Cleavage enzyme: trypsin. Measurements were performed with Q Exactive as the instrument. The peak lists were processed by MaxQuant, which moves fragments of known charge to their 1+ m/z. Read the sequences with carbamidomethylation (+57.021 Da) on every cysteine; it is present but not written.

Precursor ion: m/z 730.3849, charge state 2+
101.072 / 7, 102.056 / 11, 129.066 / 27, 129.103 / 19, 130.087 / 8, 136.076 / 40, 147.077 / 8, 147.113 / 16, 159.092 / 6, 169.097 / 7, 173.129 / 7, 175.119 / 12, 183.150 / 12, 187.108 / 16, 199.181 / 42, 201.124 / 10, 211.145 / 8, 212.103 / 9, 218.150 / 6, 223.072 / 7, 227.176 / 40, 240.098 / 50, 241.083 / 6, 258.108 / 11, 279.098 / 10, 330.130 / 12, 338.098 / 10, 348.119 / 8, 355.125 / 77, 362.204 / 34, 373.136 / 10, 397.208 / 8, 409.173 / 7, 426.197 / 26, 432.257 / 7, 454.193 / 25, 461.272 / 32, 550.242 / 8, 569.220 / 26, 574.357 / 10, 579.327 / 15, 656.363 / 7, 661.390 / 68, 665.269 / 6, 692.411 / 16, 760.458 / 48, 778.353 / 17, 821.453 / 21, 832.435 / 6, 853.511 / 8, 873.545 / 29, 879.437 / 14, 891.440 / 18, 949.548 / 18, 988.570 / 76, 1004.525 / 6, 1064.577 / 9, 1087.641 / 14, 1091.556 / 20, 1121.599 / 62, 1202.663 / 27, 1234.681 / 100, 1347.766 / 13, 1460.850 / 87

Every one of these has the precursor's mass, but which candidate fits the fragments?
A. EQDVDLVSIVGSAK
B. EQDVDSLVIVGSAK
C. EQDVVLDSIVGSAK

A
b and y ions matched: 13 for A, 11 for B and 11 for C.

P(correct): 0.99
Explained peaks:
101.072,imm(Q)
102.056,a1
129.103,y1-H2O
130.087,y1-NH3
147.113,y1
169.097,int VS-H2O
187.108,int VS
201.124,y2-NH3
218.150,y2
240.098,b2-H2O
241.083,b2-NH3
258.108,b2
330.130,int DVD
355.125,b3-H2O
362.204,y4
373.136,b3
454.193,b4-H2O
461.272,y5
569.220,b5-H2O
574.357,y6
661.390,y7
760.458,y8
873.545,y9
988.570,y10
1087.641,y11
1202.663,y12